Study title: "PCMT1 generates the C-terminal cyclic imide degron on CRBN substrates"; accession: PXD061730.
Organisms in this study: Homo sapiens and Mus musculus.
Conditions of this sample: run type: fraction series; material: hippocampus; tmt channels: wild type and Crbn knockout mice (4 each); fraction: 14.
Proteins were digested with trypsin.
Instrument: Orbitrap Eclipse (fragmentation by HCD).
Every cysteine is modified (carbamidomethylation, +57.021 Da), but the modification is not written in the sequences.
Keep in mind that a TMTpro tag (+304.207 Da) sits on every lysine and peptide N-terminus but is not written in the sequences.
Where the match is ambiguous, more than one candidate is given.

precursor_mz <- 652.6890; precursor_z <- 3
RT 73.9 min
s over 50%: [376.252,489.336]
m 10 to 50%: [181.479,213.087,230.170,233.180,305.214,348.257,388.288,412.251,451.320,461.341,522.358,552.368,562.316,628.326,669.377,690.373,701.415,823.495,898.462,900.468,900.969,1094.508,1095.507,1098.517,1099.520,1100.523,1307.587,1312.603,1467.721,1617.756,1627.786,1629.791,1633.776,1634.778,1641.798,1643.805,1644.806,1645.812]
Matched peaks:
  376.25 b1
  489.34 b2
  451.32 y1
  305.21 intact tag
  1467.72 y10
  348.26 a1
  628.33 y8++
  701.42 b4
  552.37 y2
  412.25 y4++
  213.09 int. PD
  461.34 a2
  823.50 y4
Putative peptide: ALPDTSEDRDTK
How sure: 99%
Modified residues: only the fixed ones; Formula: C70[13C]14H140N18[15N]4O30; Monoisotopic mass: 1955.0457 Da; Mass error: -0.3 ppm; Bonds covered: 6 of 11; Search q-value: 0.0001; From protein: Striatin (Strn, O55106); Location: 271-282; Protein's organism: Mus musculus